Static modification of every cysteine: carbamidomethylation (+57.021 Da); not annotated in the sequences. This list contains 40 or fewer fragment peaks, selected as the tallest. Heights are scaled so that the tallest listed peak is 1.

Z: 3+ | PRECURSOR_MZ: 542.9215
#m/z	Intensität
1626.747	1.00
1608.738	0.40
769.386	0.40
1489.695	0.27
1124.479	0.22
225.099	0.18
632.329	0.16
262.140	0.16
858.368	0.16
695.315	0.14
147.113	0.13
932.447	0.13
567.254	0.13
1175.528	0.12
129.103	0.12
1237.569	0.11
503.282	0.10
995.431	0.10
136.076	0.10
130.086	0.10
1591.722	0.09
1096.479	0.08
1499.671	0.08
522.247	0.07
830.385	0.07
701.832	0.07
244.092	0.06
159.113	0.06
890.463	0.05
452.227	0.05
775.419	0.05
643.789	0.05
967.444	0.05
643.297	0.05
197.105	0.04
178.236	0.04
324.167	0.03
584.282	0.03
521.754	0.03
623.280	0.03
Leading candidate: HSVQDQYHELQDK
Certainty: 0.99
Chemical formula: C69H103N21O25
Explained intensity: 84%
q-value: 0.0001
Source protein: MICOS complex subunit (LOC113492951, A0A7E5VE27)
Species: Trichoplusia ni
Neutral mass: 1625.743 Da
Residues the ladder does not order: none
What each peak is: 129.103 is y1-H2O+, 130.086 is y1-NH3+, 136.076 is Y immonium, 147.113 is y1+, 197.105 is a2+, 225.099 is b2+, 244.092 is internal QD, 262.140 is y2+, 324.167 is b3+, 452.227 is b4+, 503.282 is y4+, 521.754 is y8-H2O++, 522.247 is y8-NH3++, 567.254 is b5+, 632.329 is y5+, 643.297 is y10-H2O++, 643.789 is y10-NH3++, 695.315 is b6+, 701.832 is y11++, 769.386 is y6+, 830.385 is a7+, 858.368 is b7+, 932.447 is y7+, 967.444 is a8+, 995.431 is b8+, 1096.479 is a9+, 1124.479 is b9+, 1175.528 is y9+, 1237.569 is b10+, 1489.695 is y12+, 1626.747 is precursor+

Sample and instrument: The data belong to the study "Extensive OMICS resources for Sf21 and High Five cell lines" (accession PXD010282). Organisms in this study: Spodoptera frugiperda and Trichoplusia ni. Proteolytic enzyme: trypsin. Peaks come from MaxQuant's processed lists, in which most multiply charged fragments are given as 1+.